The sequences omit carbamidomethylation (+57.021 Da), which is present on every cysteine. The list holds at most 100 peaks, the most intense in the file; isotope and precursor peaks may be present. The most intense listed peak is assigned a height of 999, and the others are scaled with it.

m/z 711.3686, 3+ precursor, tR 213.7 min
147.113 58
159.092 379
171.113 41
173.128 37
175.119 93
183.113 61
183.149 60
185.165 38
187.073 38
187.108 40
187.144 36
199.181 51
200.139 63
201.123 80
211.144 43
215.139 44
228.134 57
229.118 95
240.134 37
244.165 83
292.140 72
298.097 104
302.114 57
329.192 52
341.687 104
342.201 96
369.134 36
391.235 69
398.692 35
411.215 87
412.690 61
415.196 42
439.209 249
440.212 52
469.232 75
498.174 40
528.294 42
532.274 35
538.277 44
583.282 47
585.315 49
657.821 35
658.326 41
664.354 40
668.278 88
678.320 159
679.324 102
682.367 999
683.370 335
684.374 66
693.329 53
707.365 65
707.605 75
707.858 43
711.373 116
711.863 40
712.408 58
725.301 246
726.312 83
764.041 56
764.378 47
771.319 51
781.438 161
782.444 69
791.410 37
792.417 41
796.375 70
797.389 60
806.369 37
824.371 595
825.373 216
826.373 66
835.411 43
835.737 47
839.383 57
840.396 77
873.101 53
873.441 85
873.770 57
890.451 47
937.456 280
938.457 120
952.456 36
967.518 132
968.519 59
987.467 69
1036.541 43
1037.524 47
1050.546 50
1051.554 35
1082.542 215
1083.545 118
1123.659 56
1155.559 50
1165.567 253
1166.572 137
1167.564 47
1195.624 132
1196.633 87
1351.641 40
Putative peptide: CHAEGIGVIIDWVPGHFPK (confidence 0.60) / CHAEGIGVILDWVPGHFPK (confidence 0.30)
These differ only by I and L, which have the same mass.
Neutral mass: 2131.084 Da
Marked peaks under the best match: y6 682.37; b8 824.37; Imm-W 159.09; y6 M+1 683.37; b9 937.46; b11 1165.57; internal-PGHF 439.21; b7 725.30; b8 M+1 825.37; y9 1082.54; y7 781.44; b11 M+1 1166.57; y8 967.52; y10 1195.62; b9 M+1 938.46; y9 M+1 1083.55; b2 298.10; y6++ 341.69; internal-IID 342.20; internal-ID 229.12; b6 668.28; y10 M+1 1196.63; y2 244.17; internal-ID-CO 201.12; b9++ 469.23; internal-PGH 292.14; a8 796.38; y3 391.24; y7 M+1 782.44; y6 M+2 684.37; b8 M+2 826.37; b8++ 412.69; y8 M+1 968.52; y1 147.11; internal-DW 302.11; internal-GIG 228.13; internal-PGHF M+1 440.21; b10 1050.55; y5 585.32; b11++ 583.28; internal-IDW 415.20; y4 528.29; internal-GI 171.11; b4 498.17; b12 1351.64; internal-EG 187.07; b8-H2O 806.37; b3 369.13; b10 M+1 1051.55

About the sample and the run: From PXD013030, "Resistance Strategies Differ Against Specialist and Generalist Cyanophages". The sample: organism: Synechococcus; treatment: cyanophage infection. The proteins were cleaved with trypsin. MS2 spectra: HCD, acquired on Q Exactive.